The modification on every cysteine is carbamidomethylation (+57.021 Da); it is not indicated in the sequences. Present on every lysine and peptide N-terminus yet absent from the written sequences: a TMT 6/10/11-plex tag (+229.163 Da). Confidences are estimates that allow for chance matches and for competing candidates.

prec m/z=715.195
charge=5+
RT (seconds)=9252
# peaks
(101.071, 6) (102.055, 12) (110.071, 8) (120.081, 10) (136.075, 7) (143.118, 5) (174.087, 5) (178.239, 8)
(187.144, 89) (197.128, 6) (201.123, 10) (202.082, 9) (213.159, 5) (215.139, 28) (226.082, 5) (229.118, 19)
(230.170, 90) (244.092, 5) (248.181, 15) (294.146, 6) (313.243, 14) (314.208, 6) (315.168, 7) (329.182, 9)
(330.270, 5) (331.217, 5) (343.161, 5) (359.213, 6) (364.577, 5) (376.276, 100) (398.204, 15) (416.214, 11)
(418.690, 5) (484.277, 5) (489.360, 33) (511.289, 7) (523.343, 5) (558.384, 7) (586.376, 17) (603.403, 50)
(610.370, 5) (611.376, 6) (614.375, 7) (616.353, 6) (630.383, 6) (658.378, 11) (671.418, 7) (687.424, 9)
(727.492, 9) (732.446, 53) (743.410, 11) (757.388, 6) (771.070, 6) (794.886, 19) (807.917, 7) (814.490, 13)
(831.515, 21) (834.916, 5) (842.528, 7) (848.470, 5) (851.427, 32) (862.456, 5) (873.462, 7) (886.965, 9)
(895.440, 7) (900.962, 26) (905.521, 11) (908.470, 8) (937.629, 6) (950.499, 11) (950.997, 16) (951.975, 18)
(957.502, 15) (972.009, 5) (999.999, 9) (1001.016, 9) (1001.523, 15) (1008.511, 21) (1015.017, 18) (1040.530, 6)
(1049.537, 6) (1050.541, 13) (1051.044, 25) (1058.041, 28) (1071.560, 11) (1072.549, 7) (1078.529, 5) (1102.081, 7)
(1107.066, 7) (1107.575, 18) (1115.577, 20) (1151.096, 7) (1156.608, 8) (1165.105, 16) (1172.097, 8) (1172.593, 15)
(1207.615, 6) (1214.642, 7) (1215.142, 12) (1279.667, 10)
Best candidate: TLNSISTSTDAASVVHSTDLVVEAIVENLK (confidence 90%)
PTMs: only the fixed ones
Calculated mass: 3570.9398 Da
Matched intensity: 39%
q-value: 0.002
Protein: 3-hydroxyacyl-CoA dehydrogenase (HADH, A0ABI7YAW0)
Protein positions: 102-131
Species: Felis catus
Assignments: 102.055 is imm(E); 110.071 is imm(H); 230.170 is tag ion; 315.168 is internal LNS; 329.182 is internal AASV; 331.217 is b1; 343.161 is internal VEN; 376.276 is y1; 489.360 is y2; 586.376 is y3-NH3; 603.403 is y3; 732.446 is y4; 814.490 is y5-NH3; 831.515 is y5; 950.997 is b17 2+; 1001.523 is b18 2+; 1107.066 is b20-NH3 2+; 1107.575 is b20-NH3 2+ M+1; 1115.577 is b20 2+; 1165.105 is b21 2+; 1214.642 is b22 2+; 1215.142 is b22 2+ M+1

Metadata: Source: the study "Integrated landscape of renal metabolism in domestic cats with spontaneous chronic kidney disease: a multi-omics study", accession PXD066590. The sample was taken from Felis catus. Recorded for this sample: material: kidney medulla. The proteins were cleaved with trypsin. Spectra were acquired on Orbitrap Fusion Lumos.